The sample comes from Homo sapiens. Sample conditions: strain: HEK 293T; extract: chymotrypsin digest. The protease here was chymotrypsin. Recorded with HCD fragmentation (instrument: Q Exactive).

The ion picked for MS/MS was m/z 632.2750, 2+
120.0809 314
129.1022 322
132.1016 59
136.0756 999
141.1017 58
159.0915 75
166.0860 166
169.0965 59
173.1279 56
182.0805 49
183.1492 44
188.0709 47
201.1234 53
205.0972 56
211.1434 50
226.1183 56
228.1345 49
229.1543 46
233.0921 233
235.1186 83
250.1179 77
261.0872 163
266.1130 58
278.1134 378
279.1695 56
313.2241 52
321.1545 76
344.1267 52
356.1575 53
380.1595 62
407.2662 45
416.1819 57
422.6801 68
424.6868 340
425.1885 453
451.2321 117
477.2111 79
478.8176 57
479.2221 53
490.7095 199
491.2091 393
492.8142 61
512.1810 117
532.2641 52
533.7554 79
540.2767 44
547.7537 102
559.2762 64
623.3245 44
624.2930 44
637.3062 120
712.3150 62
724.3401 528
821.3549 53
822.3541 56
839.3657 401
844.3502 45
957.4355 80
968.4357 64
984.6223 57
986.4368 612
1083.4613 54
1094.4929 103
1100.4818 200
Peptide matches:
#1 YNFDSWREF: 0.99
Modifications: none; Formula: C60H74N14O17; Theoretical neutral mass: 1262.5356 Da; Cleavages seen: 7 of 8; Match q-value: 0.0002; Residues the ladder does not order: R7-E8
Assigned peaks:
mz,ion
166.0860,y1 +F
451.2321,y3 +RE
637.3062,y4 +W
724.3401,y5 +S
839.3657,y6 +D
986.4368,y7 +F
1100.4818,y8 +N
278.1134,b2 +YN
425.1885,b3 +F
821.3549,y6-H2O
822.3541,y6-NH3
968.4357,y7-H2O
1083.4613,y8-NH3
261.0872,b2-NH3
250.1179,a2
120.0809,imm(F)
136.0756,imm(Y)
159.0915,imm(W)